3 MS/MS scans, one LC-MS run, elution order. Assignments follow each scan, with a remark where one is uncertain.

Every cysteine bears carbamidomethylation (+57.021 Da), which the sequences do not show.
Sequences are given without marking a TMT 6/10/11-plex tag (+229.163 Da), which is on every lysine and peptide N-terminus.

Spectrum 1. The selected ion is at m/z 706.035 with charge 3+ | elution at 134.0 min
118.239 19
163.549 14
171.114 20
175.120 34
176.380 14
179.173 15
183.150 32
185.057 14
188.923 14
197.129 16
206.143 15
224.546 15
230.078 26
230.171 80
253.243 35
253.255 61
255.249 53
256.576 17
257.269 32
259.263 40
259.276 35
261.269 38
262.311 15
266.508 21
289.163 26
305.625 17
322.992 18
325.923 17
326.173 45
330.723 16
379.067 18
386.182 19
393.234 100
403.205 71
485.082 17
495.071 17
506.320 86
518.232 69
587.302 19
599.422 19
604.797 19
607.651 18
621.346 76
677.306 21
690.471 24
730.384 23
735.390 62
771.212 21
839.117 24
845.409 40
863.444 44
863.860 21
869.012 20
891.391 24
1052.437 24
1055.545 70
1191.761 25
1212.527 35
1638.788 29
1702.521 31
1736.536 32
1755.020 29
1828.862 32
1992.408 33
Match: YIN[+0.9840]NQPTPIDIVN[+0.9840]NNR, 0.98
Explained intensity: 42%
Matched peaks: 175.120 y(1), 230.171 intact tag, 289.163 y(2), 326.173 int(PID), 386.182 y(3)-NH3, 393.234 b(1), 403.205 y(3), 506.320 b(2), 518.232 y(4), 621.346 b(3), 730.384 y(6), 735.390 b(4), 845.409 y(7), 863.444 b(5), 1055.545 y(9)

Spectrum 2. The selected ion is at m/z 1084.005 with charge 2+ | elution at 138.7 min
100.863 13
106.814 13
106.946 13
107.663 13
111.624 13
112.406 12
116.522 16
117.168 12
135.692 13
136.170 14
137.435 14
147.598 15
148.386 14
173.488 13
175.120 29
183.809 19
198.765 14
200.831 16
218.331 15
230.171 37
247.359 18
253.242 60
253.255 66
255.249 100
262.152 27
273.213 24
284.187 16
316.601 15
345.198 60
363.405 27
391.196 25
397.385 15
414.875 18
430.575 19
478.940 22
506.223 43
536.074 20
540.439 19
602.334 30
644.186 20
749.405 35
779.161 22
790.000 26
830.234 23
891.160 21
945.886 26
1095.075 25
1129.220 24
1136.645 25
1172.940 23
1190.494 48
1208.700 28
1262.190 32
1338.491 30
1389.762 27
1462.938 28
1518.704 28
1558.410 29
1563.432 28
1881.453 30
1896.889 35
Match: unknown

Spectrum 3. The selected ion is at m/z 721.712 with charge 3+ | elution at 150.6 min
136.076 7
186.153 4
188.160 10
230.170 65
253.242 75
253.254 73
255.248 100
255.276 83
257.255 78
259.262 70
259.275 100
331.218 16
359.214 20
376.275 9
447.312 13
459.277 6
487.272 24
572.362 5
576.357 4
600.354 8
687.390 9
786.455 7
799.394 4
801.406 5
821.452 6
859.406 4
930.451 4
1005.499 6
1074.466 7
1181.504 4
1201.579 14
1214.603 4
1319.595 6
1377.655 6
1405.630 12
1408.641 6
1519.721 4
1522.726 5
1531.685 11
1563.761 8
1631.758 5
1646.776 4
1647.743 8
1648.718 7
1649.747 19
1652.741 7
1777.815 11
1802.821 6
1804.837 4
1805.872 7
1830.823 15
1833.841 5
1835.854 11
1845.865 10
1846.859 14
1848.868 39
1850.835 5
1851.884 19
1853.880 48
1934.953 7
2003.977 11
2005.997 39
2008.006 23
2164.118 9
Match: EQLSVYEELSGTEAK plus a sodium ion in place of a proton (+21.982 Da), site not determined, 0.40
Matched peaks: 136.076 Y immonium, 230.170 intact tag, 331.218 a(1), 359.214 b(1), 376.275 y(1), 447.312 y(2), 459.277 a(2), 487.272 b(2), 572.362 a(3), 576.357 y(3), 600.354 b(3), 687.390 b(4), 786.455 b(5), 821.452 y(6), 1214.603 y(9), 1377.655 y(10), 1563.761 y(12)

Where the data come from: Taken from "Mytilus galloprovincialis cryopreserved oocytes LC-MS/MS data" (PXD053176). Sample origin: Mytilus galloprovincialis. Protein extraction, acetone precipitation, TCEP reduction, iodoacetamide alkylation, trypsin digestion, TMT10plex labelling, multiplexing and pre-fractionation into 8 fractions; LC-ESI-MS/MS on an LTQ Orbitrap Elite. Sample conditions: material: oocytes; multiplexed conditions: seawater control, DMSO 1.5 M, ethylene glycol 1.5 M, each cryoprotectant with flash freezing or monitored slow freezing; fraction: 2. enzyme=trypsin. MS/MS acquired on LTQ Orbitrap Elite.